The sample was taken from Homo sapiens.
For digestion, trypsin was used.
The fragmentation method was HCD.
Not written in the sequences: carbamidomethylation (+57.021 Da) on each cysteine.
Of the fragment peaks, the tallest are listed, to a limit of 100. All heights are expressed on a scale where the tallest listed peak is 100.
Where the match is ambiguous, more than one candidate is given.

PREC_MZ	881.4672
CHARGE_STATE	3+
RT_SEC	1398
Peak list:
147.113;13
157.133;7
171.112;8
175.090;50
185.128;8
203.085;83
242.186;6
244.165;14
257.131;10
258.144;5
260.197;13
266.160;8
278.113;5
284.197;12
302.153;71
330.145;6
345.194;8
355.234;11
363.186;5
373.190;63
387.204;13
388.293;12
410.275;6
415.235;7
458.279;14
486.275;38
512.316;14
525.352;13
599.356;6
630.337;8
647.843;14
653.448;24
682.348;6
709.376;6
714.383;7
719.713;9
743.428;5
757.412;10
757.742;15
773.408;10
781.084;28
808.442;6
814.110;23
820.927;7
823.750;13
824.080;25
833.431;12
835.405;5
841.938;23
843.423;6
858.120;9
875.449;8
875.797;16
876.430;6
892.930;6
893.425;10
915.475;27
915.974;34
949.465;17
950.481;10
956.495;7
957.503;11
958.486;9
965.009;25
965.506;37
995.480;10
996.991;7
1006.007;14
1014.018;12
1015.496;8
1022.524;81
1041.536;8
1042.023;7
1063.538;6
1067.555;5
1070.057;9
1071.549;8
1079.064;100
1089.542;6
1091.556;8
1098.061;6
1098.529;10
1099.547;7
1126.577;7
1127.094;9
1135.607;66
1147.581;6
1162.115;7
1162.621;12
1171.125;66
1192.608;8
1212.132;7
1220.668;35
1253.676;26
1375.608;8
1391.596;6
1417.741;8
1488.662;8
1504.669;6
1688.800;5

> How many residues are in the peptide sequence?
The peptide is 23 residues long.

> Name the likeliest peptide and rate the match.
AMVALIDVFHQYSGREGDKHKLK - 99%

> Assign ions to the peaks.
147.11 (y1) | 157.13 (AL-CO internal) | 171.11 (VA internal) | 175.09 (a2) | 185.13 (AL internal) | 203.09 (b2) | 242.19 (y2-H2O) | 260.20 (y2) | 266.16 (KH internal) | 284.20 (VAL internal) | 302.15 (b3) | 345.19 (a4) | 373.19 (b4) | 388.29 (y3) | 415.24 (MVAL internal) | 458.28 (a5) | 486.28 (b5) | 525.35 (y4) | 599.36 (b6) | 653.45 (y5) | 709.38 (y12²⁺) | 714.38 (b7) | 773.41 (y13²⁺) | 781.08 (y20³⁺) | 814.11 (y21³⁺) | 833.43 (y14-NH3²⁺) | 841.94 (y14²⁺) | 875.80 (precursor-NH3³⁺) | 915.48 (y15²⁺) | 915.97 (y15²⁺+i) | 956.50 (y16-NH3²⁺) | 965.01 (y16²⁺) | 965.51 (y16²⁺+i) | 995.48 (b18²⁺) | 1014.02 (y17-NH3²⁺) | 1022.52 (y17²⁺) | 1070.06 (y18-H2O²⁺) | 1079.06 (y18²⁺) | 1127.09 (y19-NH3²⁺) | 1135.61 (y19²⁺) | 1162.12 (y20-H2O²⁺) | 1162.62 (y20-NH3²⁺) | 1171.13 (y20²⁺) | 1220.67 (y21²⁺) | 1417.74 (y12)